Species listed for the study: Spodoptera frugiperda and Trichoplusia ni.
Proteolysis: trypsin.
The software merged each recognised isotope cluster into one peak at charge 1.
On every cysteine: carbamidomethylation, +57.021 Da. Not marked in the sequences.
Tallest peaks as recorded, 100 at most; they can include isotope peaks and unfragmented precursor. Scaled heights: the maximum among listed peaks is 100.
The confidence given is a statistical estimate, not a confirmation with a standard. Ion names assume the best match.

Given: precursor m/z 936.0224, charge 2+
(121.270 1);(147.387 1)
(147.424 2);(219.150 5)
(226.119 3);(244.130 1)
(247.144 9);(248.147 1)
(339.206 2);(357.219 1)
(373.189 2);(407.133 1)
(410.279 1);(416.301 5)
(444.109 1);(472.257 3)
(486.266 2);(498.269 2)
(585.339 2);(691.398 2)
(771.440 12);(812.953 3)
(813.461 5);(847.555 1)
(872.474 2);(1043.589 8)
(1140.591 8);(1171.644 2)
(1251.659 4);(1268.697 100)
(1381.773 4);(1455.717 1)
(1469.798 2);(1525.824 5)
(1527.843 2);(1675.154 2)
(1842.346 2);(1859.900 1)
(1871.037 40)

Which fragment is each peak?
219.150 [a2]; 226.119 [int PQ]; 244.130 [int VGS]; 247.144 [b2]; 248.147 [b2 13C]; 339.206 [int LPQ]; 416.301 [y3]; 472.257 [b5-H2O]; 498.269 [int PQGSK]; 585.339 [b6-H2O]; 691.398 [y12²⁺]; 771.440 [y6]; 812.953 [y15²⁺]; 813.461 [y15²⁺ 13C]; 1043.589 [y9]; 1171.644 [y10]; 1251.659 [y11-NH3]; 1268.697 [y11]; 1381.773 [y12]; 1525.824 [y14]; 1871.037 [prec]

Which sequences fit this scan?
  VFVGSLPQGSKPEELRK [99%]

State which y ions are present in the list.
y3, y6, y9, y10, y11, y12, y14 and y15.

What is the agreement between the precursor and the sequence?
With a calculated m/z of 936.0229, the error comes to -0.5 ppm.

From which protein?
RNA-binding protein 4.1 isoform X1 (LOC118275408, A0A2H1V535, Spodoptera frugiperda), residues 7 to 23 (other genes whose proteins hold it: 1).